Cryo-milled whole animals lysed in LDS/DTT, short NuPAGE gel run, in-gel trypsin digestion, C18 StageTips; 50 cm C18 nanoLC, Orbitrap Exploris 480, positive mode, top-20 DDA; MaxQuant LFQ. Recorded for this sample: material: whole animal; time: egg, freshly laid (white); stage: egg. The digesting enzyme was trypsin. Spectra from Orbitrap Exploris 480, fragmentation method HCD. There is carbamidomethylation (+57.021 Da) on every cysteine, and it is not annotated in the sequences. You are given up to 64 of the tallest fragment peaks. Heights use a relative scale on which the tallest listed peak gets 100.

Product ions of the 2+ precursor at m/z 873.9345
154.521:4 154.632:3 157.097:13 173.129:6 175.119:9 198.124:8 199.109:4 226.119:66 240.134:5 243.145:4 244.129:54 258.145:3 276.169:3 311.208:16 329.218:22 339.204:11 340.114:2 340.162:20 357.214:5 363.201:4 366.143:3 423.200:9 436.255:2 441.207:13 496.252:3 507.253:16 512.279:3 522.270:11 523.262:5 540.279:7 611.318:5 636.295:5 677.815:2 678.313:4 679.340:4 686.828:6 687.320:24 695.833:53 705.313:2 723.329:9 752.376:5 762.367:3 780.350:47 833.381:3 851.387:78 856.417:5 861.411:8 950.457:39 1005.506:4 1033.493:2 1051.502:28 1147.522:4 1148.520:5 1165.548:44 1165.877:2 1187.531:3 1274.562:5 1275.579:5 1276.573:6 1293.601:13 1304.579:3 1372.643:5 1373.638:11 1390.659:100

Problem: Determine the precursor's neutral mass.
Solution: First m/z − 1.00728, then × 2: 1745.854 Da.

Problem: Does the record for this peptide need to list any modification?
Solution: No.

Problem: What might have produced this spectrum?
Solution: VGSLPQNTVAGSEGSSTR 0.99

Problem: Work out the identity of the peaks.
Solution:
| m/z | ion |
|---|---|
| 157.097 | b2 |
| 175.119 | y1 |
| 226.119 | b3-H2O |
| 240.134 | int GSL-H2O |
| 244.129 | b3 |
| 258.145 | int GSL |
| 276.169 | y2 |
| 329.218 | a4 |
| 339.204 | b4-H2O |
| 340.162 | int PQN |
| 357.214 | b4 |
| 363.201 | y3 |
| 436.255 | b5-H2O |
| 441.207 | int PQNT |
| 507.253 | y5 |
| 540.279 | int PQNTV |
| 611.318 | int PQNTVA |
| 636.295 | y6 |
| 679.340 | b7-NH3 |
| 686.828 | y14-H2O++ |
| 687.320 | y14-NH3++ |
| 695.833 | y14++ |
| 705.313 | y7-H2O |
| 723.329 | y7 |
| 752.376 | y15++ |
| 780.350 | y8 |
| 833.381 | y9-H2O |
| 851.387 | y9 |
| 950.457 | y10 |
| 1033.493 | y11-H2O |
| 1051.502 | y11 |
| 1148.520 | y12-NH3 |
| 1165.548 | y12 |
| 1276.573 | y13-NH3 |
| 1293.601 | y13 |
| 1372.643 | y14-H2O |
| 1373.638 | y14-NH3 |
| 1390.659 | y14 |

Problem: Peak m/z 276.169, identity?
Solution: Peak at m/z 276.169, assigned y2: the last 2 residues (TR), charge 1+.